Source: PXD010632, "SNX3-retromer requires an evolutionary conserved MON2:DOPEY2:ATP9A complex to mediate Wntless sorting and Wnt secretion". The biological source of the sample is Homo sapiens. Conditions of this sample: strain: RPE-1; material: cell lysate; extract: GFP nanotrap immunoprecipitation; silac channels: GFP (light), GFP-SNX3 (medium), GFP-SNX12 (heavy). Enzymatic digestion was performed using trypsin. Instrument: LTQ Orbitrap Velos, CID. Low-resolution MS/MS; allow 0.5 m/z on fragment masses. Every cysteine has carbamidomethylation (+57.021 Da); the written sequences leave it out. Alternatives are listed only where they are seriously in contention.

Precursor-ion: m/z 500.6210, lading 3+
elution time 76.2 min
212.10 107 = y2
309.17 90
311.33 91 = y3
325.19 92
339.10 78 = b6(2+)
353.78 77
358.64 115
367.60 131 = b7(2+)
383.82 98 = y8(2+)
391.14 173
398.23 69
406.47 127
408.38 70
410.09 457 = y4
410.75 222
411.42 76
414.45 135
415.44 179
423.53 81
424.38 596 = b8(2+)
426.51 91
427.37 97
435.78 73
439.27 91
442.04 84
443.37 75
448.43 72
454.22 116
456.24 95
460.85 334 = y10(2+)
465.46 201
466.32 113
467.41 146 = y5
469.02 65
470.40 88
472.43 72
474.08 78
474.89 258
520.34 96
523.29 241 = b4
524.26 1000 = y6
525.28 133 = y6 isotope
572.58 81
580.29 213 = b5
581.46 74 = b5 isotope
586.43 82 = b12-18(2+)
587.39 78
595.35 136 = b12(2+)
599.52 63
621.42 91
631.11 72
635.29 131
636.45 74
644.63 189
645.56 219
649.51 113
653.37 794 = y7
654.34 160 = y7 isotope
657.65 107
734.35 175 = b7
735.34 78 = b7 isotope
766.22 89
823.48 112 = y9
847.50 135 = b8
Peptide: VR[Label:13C(6)15N(4)]AWGPGLEGGVVGK[Label:13C(6)15N(2)]
How sure: very strong
Other possibilities: -
Chemical formula: C55[13C]12H108N14[15N]6O18 | Calculated monoisotopic mass: 1498.8375 Da | Precursor error: +2.4 ppm | Share of listed intensity explained: 54% | Cleavages seen: 10 of 14 | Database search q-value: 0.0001 | From protein: Filamin-A (FLNA, P21333) | Protein positions: 579-593 | Protein's organism: Homo sapiens | Neutral mass: 1498.841 Da | Residues the ladder does not order: V1-W4, G14-K15